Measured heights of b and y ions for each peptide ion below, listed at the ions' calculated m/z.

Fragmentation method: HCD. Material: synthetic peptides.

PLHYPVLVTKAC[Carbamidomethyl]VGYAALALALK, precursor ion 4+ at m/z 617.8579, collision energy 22
```
990.598 | 7 y10
933.577 | 13 y9
920.993 | 53 b17^2
885.474 | 47 b16^2
881.518 | 20 y17^2
849.955 | 87 b15^2
824.976 | 20 y16^2
820.472 | 13 b7
775.442 | 20 y15^2
770.513 | 67 y8
768.424 | 100 b14^2
739.913 | 7 b13^2
707.388 | 20 b6
699.476 | 93 y7
690.379 | 13 b12^2
675.705 | 13 b19^3
652.026 | 7 b18^3
628.439 | 87 y6
614.331 | 40 b17^3
590.652 | 53 b16^3
566.973 | 27 b15^3
515.355 | 80 y5
512.618 | 13 b14^3
511.266 | 13 b4
510.797 | 7 b9^2
467.292 | 13 y9^2
444.318 | 20 y4
410.739 | 20 b7^2
385.760 | 20 y8^2
354.197 | 27 b6^2
350.242 | 13 y7^2
331.234 | 13 y3
314.723 | 13 y6^2
260.197 | 7 y2
147.113 | 13 y1
```

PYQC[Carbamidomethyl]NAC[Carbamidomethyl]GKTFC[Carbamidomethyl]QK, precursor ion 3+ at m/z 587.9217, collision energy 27
```
1373.576 | 2 y11
1213.545 | 4 y10
1099.502 | 2 y9
1028.465 | 9 y8
951.345 | 2 b8
894.323 | 5 b7
868.435 | 15 y7
832.853 | 98 y13^2
751.321 | 100 y12^2
734.293 | 10 b6
687.292 | 53 y11^2
683.318 | 20 y5
664.282 | 2 b11^2
663.255 | 7 b5
607.276 | 11 y10^2
550.255 | 5 y9^2
549.213 | 2 b4
514.736 | 8 y8^2
435.202 | 8 y3
434.721 | 4 y7^2
406.210 | 5 y6^2
389.182 | 11 b3
275.171 | 2 y2
261.123 | 27 b2
```

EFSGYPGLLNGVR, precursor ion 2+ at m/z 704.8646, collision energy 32
```
1132.611 | 12 y11
1045.579 | 6 y10
988.557 | 4 y9
825.494 | 100 y8
728.441 | 8 y7
671.420 | 2 y6
584.235 | 2 b5
558.336 | 6 y5
494.782 | 1 y9^2
445.252 | 5 y4
421.172 | 2 b4
413.251 | 18 y8^2
331.209 | 2 y3
277.118 | 5 b2
175.119 | 4 y1
```